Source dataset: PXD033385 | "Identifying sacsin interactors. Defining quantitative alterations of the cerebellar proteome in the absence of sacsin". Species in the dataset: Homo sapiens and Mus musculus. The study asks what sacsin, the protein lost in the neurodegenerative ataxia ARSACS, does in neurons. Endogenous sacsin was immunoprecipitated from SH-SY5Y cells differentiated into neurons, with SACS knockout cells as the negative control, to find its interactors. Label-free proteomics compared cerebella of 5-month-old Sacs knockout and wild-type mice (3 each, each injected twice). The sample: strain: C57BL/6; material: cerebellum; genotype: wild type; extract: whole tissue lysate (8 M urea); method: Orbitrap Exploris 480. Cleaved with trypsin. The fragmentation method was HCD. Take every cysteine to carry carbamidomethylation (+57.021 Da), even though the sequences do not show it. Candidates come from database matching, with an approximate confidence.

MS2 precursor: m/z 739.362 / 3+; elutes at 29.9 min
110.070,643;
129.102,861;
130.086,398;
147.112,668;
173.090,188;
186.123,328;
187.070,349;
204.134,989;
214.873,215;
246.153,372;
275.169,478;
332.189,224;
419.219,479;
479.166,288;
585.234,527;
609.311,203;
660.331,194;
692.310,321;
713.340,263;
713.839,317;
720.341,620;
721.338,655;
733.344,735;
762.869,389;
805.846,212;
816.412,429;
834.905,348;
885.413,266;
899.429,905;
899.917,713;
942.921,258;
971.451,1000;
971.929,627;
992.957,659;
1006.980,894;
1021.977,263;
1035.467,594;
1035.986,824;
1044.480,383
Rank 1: (pyro)-QMARDERNQSIIVSGESGAGK
ID confidence: 90%
Lower-ranked matches: -
Calculated mass: 2215.0651 Da; Share of listed intensity explained: 64%; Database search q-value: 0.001; Order not shown by the fragments: Q1-D5, E6-I12, S14-G15
Assigned peaks: b18 2+ = 971.45 | y2 = 204.13 | b16 2+ = 899.43 | b19 2+ = 1006.98 | y1-H2O = 129.10 | precursor-H2O 3+ = 733.34 | y1 = 147.11 | b20 2+ = 1035.47 | b5 = 585.23 | y5 = 419.22 | y3 = 275.17 | y16 2+ = 816.41 | y1-NH3 = 130.09 | b13 2+ = 762.87 | y20-NH3 2+ = 1044.48 | internal GE = 187.07 | b15 2+ = 834.91 | y2-H2O = 186.12 | y8 = 692.31 | b12 2+ isotope = 713.84 | b12 2+ = 713.34 | b17 2+ = 942.92 | y4 = 332.19